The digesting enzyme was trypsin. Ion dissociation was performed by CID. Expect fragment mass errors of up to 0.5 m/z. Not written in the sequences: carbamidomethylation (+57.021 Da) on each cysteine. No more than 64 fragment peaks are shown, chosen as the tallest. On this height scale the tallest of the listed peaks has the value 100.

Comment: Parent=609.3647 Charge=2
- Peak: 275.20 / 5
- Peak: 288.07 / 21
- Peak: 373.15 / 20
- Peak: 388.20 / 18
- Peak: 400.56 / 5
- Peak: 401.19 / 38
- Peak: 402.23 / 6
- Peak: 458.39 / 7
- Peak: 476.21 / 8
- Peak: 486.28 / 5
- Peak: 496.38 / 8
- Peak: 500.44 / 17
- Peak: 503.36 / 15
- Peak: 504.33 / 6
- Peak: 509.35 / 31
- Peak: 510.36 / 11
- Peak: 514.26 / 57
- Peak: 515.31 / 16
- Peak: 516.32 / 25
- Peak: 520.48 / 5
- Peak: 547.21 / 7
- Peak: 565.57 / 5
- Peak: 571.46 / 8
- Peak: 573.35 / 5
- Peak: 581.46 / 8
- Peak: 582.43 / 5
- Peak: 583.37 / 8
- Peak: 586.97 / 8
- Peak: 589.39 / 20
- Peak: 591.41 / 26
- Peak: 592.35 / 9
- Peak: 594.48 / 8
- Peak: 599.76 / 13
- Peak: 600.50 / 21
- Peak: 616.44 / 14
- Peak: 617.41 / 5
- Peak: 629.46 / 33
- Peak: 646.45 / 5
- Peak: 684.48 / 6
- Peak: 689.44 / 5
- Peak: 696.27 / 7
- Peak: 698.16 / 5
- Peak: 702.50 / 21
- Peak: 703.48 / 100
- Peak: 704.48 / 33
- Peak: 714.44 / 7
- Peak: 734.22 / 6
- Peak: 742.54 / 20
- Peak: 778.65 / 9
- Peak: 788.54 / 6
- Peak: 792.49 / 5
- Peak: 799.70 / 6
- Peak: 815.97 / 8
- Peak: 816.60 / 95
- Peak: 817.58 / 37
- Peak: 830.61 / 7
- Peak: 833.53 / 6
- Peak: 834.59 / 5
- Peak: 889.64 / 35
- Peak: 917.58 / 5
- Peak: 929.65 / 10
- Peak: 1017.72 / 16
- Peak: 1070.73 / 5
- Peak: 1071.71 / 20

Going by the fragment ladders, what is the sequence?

Precursor at m/z 609.3647 and 2+, hence neutral mass 1216.715 Da.

y ions: C-terminus first, starting mass water plus a proton (19.018):
y? 388.20: +369.18 = a stretch of undetermined residues
y? 516.32: +128.12 = K/Q
y? 629.46: +113.14 = L/I
y? 742.54: +113.08 = L/I
y? 889.64: +147.10 = F
y? 1017.72: +128.08 = K/Q
Final y -> MH+: 200.00 = a gap, perhaps A + E, or L/I + S, or T + V

We read the b series from the N-terminus, starting from a proton (1.007):
b? 476.21: +475.20 = a stretch of undetermined residues
b? 589.39: +113.18 = L/I
b? 702.50: +113.11 = L/I
b? 830.61: +128.11 = K/Q
b? 1071.71: +241.10 = a gap, perhaps K/Q + L/I
Subtract the last b ion from the whole peptide (MH+, less water): 128.00 = K/Q

Partial sequence: [200.00 Da](K/Q)FLL(K/Q)[241.10 Da](K/Q). Each L may be isoleucine.

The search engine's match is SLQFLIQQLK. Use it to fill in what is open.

SL weighs 200.116, for the gap of 200.00.
QL weighs 241.143, for the gap of 241.10.
The whole peptide comes to 1216.718 Da, against 1216.715 measured.

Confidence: 0.99
Assigned peaks: y3 388.20, y4 516.32, y5 629.46, y6 742.54, y7 889.64, y8 1017.72, y8^2 509.35, b4 476.21, b5 589.39, b6 702.50, b7 830.61, b9 1071.71, b4-H2O 458.39, b5-H2O 571.46, b6-H2O 684.48, p-H2O^2 600.50